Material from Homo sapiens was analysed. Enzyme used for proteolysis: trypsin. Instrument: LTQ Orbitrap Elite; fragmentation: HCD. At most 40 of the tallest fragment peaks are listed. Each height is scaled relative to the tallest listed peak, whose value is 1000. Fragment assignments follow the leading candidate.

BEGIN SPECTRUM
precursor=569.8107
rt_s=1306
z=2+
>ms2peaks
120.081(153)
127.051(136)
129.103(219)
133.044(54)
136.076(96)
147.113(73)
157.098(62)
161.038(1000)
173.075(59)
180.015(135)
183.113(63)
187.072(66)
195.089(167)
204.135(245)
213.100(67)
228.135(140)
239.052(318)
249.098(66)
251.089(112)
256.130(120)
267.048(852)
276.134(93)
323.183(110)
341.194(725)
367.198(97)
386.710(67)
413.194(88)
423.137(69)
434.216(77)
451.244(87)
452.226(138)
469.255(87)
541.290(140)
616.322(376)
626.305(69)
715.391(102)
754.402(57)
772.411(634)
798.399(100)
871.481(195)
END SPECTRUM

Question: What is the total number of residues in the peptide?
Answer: It has 11 residues.

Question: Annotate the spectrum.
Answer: y1-H2O = 129.10 | immonium Y = 136.08 | y1 = 147.11 | y2 = 204.14 | b3 = 228.14 | y3 = 367.20 | y7 = 798.40

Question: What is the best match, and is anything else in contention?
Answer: GAVLTTTQYGK, near certain

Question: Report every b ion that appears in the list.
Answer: b3.

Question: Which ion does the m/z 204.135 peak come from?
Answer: m/z 204.135: y2, the last 2 residues (GK), charge 1+.

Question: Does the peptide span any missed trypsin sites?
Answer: No, none.

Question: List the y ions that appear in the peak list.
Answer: y1, y2, y3 and y7.